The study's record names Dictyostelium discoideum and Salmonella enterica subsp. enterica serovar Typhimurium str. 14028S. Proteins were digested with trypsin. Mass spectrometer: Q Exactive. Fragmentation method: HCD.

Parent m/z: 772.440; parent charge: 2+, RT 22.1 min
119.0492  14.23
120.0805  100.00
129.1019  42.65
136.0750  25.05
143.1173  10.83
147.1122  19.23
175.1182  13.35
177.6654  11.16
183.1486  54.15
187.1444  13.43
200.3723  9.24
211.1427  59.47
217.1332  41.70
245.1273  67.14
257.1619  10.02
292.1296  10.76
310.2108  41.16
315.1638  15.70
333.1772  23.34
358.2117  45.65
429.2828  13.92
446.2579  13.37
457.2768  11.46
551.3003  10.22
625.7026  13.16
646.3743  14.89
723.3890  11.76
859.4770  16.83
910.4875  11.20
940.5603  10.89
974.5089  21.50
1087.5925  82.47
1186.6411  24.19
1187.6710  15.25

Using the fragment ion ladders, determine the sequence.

The neutral mass of the precursor (m/z 772.440, 2+) is 1542.865 Da.

y series (read from the C-terminus; start 19.018, water plus a proton):
y1 147.1122: +128.0944 = K
y2 333.1772: +186.0650 = E(+57.02)
y3 446.2579: +113.0807 = L/I
y5 646.3743: +200.1164 = perhaps L/I + S, or T + V (order unknown)
y(n) 859.4770: +213.1027 = perhaps G + R, or N + V (order unknown)
y(n) 974.5089: +115.0319 = D
y(n) 1087.5925: +113.0836 = L/I
Subtracting the last y ion from MH+: 456.28 = unidentified residues

b fragments, read from the N-terminus, starting with one proton (1.007):
b2 245.1273: +244.1200 = perhaps F + P, or L/I + M (order unknown)
b3 358.2117: +113.0844 = L/I
b4 457.2768: +99.0651 = V

That gives {244.1200}LVLD{213.1027}{200.1164}LE[Carbamidomethyl]K; these steps do not settle the rest. I and L are not distinguished.

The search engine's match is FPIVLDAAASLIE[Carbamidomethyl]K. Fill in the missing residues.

244.1200 Da is FP, whose residues add up to 244.121.
213.1027 Da is AAA, whose residues add up to 213.111.
200.1164 Da is SL, whose residues add up to 200.116.
Total: 1542.866 Da calculated, 1542.865 Da from the precursor.

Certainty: 0.90
Fragment assignments: 120.0805 (immonium F), 1087.5925 (y10), 245.1273 (b2), 211.1427 (internal PI), 183.1486 (internal PI-CO), 358.2117 (b3), 129.1019 (y1-H2O), 217.1332 (a2), 310.2108 (internal PIV), 333.1772 (y2), 974.5089 (y9), 147.1122 (y1), 859.4770 (y8), 315.1638 (y2-H2O), 646.3743 (y5), 429.2828 (a4), 446.2579 (y3), 457.2768 (b4)